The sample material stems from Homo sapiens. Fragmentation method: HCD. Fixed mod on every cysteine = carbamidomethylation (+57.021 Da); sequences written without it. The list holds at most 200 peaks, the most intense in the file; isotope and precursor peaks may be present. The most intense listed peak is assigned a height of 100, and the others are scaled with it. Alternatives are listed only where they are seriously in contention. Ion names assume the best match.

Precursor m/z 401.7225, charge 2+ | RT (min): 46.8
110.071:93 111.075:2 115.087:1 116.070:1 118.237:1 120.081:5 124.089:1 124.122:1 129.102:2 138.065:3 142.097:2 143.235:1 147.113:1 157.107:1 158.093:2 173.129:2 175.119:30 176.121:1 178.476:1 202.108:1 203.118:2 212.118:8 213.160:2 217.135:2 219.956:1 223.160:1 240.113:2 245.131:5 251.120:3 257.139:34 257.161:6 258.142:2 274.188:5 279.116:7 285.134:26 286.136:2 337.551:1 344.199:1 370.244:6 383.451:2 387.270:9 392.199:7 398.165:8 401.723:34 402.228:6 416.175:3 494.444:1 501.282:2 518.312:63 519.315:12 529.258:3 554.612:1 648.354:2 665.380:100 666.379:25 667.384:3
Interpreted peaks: 175.119 [y1], 274.188 [y2], 387.270 [y3], 518.312 [y4], 665.380 [y5], 285.134 [b2], 416.175 [b3], 529.258 [b4], 157.107 [y1-H2O], 158.093 [y1-NH3], 257.161 [y2-NH3], 370.244 [y3-NH3], 501.282 [y4-NH3], 648.354 [y5-NH3], 398.165 [b3-H2O], 257.139 [a2], 401.723 [parent++], 213.160 [internal LV], 217.135 [internal ML-CO], 245.131 [internal ML], 251.120 [internal FM-CO], 279.116 [internal FM], 344.199 [internal MLV], 392.199 [internal FML], 110.071 [Imm-H], 120.081 [Imm-F], 111.075 [Imm-H 13C], 176.121 [y1 13C], 258.142 [a2 13C], 286.136 [b2 13C], 402.228 [parent++ 13C], 519.315 [y4 13C], 666.379 [y5 13C], 667.384 [y5 13C2]
Proposed sequence: HFMLVR (very strong)
PTMs: none | Chemical formula: C37H59N11O7S | Calculated mass: 801.4320 Da | Error: -1.9 ppm | Source protein: Protein FAM118B (FAM118B, Q9BPY3) | Measured neutral mass: 801.430 Da | Stretches of unproven order: none